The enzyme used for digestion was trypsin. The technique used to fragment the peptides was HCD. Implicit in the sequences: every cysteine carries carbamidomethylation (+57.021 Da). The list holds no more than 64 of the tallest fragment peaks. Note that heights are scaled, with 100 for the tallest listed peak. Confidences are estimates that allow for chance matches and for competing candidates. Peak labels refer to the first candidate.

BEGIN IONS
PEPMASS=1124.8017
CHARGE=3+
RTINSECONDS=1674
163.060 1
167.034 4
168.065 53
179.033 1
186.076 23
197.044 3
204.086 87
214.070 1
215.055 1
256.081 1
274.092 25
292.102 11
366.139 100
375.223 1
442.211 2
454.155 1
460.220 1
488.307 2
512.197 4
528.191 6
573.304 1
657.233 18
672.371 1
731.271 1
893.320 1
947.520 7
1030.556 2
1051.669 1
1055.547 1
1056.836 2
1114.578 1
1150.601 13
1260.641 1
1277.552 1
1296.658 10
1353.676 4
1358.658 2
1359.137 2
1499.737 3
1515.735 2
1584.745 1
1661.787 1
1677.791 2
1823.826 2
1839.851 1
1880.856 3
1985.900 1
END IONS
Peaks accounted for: y3 375.223; y4 488.307; b4 460.220; b5 573.304; b6 672.371; b4-H2O 442.211; HexNAc-2H2O oxonium 168.065; HexNAc-H2O oxonium 186.076; HexNAc oxonium 204.086; NeuAc-H2O oxonium 274.092; NeuAc oxonium 292.102; HexHexNAc oxonium 366.139; HexHexNAcFuc oxonium 512.197; Hex2HexNAc oxonium 528.191; HexHexNAcNeuAc oxonium 657.233; Y0 947.520; Y1 1150.601; Y1+Fuc 1296.658; Y2 1353.676; Y2+Fuc 1499.737; Y3 1515.735; Y4 1677.791
Interpretation: N(+2424.87)MTLLVEK
ID confidence: high, 90%
Other candidates: -
Mass error: +0.1 ppm
Cleavages seen: 3 of 7